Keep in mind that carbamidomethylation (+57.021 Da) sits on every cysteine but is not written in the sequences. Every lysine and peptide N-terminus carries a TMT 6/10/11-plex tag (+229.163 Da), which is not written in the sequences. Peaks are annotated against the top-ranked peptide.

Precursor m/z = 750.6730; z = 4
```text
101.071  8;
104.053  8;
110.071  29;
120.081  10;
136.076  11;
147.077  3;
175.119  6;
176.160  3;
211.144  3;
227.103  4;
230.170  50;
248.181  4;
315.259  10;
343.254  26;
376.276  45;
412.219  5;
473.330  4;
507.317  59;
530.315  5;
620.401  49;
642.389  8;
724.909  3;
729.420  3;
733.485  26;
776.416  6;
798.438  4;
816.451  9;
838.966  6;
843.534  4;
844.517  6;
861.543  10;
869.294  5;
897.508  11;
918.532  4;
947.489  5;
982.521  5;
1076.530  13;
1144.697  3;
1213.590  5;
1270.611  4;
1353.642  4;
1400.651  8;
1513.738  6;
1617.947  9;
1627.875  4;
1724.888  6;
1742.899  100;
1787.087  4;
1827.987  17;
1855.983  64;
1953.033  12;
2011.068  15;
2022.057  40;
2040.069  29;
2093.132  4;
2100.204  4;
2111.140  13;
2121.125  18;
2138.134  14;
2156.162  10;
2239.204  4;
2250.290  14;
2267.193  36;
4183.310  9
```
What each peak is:
376.28: y1+ +K
507.32: y2+ +M
620.40: y3+ +L
733.49: y4+ +L
861.54: y5+ +Q
1144.70: y8+ +PSV
1787.09: y12+
343.25: b1+ +L
642.39: b4+ +PMA
729.42: b5+ +S
816.45: b6+ +S
947.49: b7+ +M
1076.53: b8+ +E
1213.59: b9+ +H
1270.61: b10+ +G
1627.88: b11+ +K
1742.90: b12+ +D
1855.98: b13+ +L
1953.03: b14+ +P
2040.07: b15+ +S
2267.19: b17+ +VQ
844.52: y5-NH3+
798.44: b6-H2O+
1724.89: b12-H2O+
2022.06: b15-H2O+
2121.13: b16-H2O+
315.26: a1+
1827.99: a13+
2239.20: a17+
211.14: int(LP)
412.22: int(PSVQ)
530.32: int(GKD)
101.07: immonium Q
104.05: immonium M
110.07: immonium H
230.17: intact tag
Ranked matches:
* LPMASSMEHGKDLPSVQLLMK (prob. 0.99)
Modified residues: only the fixed ones
Elemental formula: C124[13C]12H230N29[15N]3O36S3
Theoretical neutral mass: 2998.6626 Da
Error: +0.1 ppm
Explained intensity: 79%
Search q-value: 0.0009
From protein: Spectrin beta chain, non-erythrocytic 2 (SPTBN2, O15020)
Protein positions: 1508-1528

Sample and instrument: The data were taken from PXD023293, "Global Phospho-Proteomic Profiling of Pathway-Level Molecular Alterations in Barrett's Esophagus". The sample originates from Homo sapiens. Experimental condition: material: esophageal biopsy; multiplexed: Barrett's esophagus, paired adjacent normal and non-Barrett's control biopsies. The proteins had been digested by trypsin. Measurements were performed with Q Exactive HF-X as the instrument. Charge deconvolution was applied to those fragments whose charge was readable.